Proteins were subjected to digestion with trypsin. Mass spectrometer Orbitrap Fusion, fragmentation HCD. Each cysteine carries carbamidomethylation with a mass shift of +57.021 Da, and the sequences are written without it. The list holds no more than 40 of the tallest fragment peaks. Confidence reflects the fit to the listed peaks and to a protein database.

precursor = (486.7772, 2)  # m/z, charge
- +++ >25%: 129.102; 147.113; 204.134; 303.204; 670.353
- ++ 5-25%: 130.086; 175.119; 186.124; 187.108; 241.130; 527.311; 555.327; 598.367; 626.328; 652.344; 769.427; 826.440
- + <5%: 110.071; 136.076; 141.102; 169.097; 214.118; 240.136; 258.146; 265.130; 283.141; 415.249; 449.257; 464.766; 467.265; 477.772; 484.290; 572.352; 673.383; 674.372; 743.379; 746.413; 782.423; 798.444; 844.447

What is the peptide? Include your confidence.
1. [Acetyl]-TRLAADVGK, highly likely

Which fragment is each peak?
y1 = 147.113 | y2 = 204.134 | y3 = 303.204 | y7 = 673.383 | y8 2+ = 415.249 | b4 = 484.290 | b5 = 555.327 | b6 = 670.353 | b7 = 769.427 | b8 = 826.440 | y1-H2O = 129.102 | y1-NH3 = 130.086 | y2-H2O = 186.124 | y2-NH3 = 187.108 | b2-NH3 = 283.141 | b4-NH3 = 467.265 | b6-H2O = 652.344 | a8 = 798.444 | precursor-H2O 2+ = 477.772

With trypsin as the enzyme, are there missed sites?
missed=1; after R2.

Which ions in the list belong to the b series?
b4, b5, b6, b7 and b8.

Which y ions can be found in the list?
y1, y2, y3, y7 and y8.